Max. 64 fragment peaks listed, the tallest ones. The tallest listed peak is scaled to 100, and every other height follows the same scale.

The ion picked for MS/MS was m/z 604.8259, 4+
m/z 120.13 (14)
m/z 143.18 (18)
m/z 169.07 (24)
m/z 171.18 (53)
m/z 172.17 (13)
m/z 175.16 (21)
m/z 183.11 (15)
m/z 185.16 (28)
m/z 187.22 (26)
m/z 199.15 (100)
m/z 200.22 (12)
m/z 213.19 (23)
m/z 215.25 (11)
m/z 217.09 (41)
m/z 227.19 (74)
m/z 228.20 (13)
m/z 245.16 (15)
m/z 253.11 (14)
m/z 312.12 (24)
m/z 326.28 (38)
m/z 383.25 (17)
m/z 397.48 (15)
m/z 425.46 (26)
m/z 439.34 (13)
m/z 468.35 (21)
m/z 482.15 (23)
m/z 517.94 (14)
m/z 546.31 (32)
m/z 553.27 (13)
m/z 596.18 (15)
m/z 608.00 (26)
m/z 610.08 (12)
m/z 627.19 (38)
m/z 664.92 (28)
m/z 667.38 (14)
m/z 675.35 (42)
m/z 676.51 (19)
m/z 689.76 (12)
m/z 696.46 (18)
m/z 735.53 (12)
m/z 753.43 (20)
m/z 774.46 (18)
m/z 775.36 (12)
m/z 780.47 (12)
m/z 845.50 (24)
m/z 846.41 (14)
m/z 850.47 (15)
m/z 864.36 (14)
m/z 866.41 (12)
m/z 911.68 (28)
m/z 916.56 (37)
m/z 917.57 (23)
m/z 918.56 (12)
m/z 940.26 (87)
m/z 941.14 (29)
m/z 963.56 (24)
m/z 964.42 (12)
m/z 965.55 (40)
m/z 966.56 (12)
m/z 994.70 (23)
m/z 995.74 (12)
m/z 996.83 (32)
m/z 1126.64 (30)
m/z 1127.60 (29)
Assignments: y1 = 175.16, y2 = 312.12, y3 = 383.25, y4 = 546.31, y5 = 675.35, y6 = 774.46, y7 = 845.50, y8 = 916.56, y10 = 1126.64, y12(2+) = 689.76, y16(2+) = 911.68, y17(2+) = 940.26, y17(3+) = 627.19, y18(2+) = 996.83, b2 = 227.19, b3 = 326.28, b4 = 425.46, a2 = 199.15, y5+i = 676.51, y7+i = 846.41, y8+i = 917.57
Leading candidate: LLVVIGPC[+57.0215]SVHDPIAAVEYAHR, probability 99%
Modifications: carbamidomethylation on C8; Formula: C109H174N30O30S; Calculated mass: 2415.2733 Da; Precursor mass error: +0.5 ppm; Explained intensity: 47%; Backbone bonds with an ion: 15 of 21; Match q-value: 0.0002; Precursor neutral mass: 2415.274 Da

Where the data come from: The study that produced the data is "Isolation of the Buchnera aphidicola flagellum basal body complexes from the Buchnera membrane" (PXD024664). The sample was prepared from Buchnera aphidicola str. APS (Acyrthosiphon pisum). Experimental condition: strain: APS (symbiont of Acyrthosiphon pisum); material: Buchnera cells isolated from pea aphids; host: Acyrthosiphon pisum line LSR1, 4th instar. Proteins were subjected to digestion with trypsin. Acquired on Orbitrap Fusion. Fragments were measured at unit resolution, so match them within 0.5 m/z.